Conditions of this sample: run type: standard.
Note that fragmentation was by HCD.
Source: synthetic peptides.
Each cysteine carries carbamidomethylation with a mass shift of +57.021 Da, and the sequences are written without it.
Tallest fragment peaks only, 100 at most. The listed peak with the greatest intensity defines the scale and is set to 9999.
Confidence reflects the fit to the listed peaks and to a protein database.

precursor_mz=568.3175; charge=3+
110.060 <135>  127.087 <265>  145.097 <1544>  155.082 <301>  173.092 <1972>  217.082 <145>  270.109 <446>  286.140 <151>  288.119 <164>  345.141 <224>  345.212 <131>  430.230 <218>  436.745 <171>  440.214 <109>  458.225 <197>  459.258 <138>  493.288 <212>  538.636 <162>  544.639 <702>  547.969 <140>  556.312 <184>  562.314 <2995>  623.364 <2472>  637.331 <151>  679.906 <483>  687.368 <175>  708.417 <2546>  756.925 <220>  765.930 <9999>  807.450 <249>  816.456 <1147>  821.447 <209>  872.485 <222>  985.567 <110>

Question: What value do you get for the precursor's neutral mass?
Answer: Applying (m/z − 1.00728) × 3 yields 1701.931 Da.

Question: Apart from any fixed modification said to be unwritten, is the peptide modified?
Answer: None.

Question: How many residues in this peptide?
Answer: Residues: 16.

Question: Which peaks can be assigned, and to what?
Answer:
y3 +PTK 345.212
y4 +N 459.258
y6 +VE 687.368
y8 +GK 872.485
y8^2 436.745
y9 +L 985.567
y9^2 493.288
y11^2 +LF 623.364
y12^2 +I 679.906
y13^2 +G 708.417
y14^2 +D 765.930
y15^2 +T 816.456
y15^3 544.639
b2 +AT 173.092
b3 +D 288.119
b4 +G 345.141
b5 +I 458.225
y5-NH3^2 286.140
y14-H2O^2 756.925
y15-H2O^2 807.450
b2-H2O 155.082
b3-H2O 270.109
b5-H2O 440.214
a2 145.097
a5 430.230
precursor-H2O^3 562.314
internal-TD 217.082

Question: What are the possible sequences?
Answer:
* ATDGILFLGKVENPTK [confident, 99%]